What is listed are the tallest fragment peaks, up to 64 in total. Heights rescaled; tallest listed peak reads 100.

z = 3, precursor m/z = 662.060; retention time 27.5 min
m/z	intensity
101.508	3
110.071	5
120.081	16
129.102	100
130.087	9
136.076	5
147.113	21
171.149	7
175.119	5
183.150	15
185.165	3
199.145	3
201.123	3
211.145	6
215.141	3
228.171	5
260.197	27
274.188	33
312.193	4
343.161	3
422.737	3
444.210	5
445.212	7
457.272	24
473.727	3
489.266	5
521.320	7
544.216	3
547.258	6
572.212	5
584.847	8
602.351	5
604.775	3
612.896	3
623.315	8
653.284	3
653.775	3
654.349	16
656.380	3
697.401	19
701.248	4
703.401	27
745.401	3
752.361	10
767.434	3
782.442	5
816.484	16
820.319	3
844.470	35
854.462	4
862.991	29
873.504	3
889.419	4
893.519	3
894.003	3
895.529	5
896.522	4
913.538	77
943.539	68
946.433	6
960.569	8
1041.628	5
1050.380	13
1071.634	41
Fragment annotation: [(120.081, "imm F"), (129.102, "y1-18"), (130.087, "y1-17"), (147.113, "y1"), (171.149, "a2"), (183.150, "int PI-28"), (199.145, "b2"), (211.145, "int PI"), (215.141, "int IT"), (228.171, "int VK"), (260.197, "y2"), (312.193, "int PIT"), (343.161, "int LND"), (422.737, "b7^2"), (444.210, "int TLND"), (457.272, "y8^2"), (489.266, "y4"), (521.320, "y9^2"), (584.847, "b10^2"), (602.351, "y5"), (654.349, "int PITLND"), (656.380, "parent-17^3"), (697.401, "b6"), (703.401, "y6"), (816.484, "y7"), (844.470, "b7"), (862.991, "b15^2"), (893.519, "y15^2"), (895.529, "y8-18"), (913.538, "y8"), (943.539, "b8"), (1041.628, "y9"), (1071.634, "b9")]
Best candidate: VVNRVEFVKPITLNDIK (very high, 99%)
PTMs: none | Calculated mass: 1983.1517 Da | Explained intensity: 78% | Bond coverage: 11 of 16 | From protein: 5-methyltetrahydropteroyltriglutamate--homocystei ne S-methyltransferase (metE, Q6M070) | Taxon: Methanococcus maripaludis | Order not shown by the fragments: N3-E6, N14-D15

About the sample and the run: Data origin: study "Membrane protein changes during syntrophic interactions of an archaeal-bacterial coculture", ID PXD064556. Organisms in this study: Nitratidesulfovibrio vulgaris str. Hildenborough and Methanococcus maripaludis S2. Experimental condition: treatment: monoculture; material: whole cells; medium: CCMA medium, anaerobic, 37 °C; time: stationary phase. Digestion protease: trypsin. The spectra come from Orbitrap Exploris 480, and fragmentation was by HCD.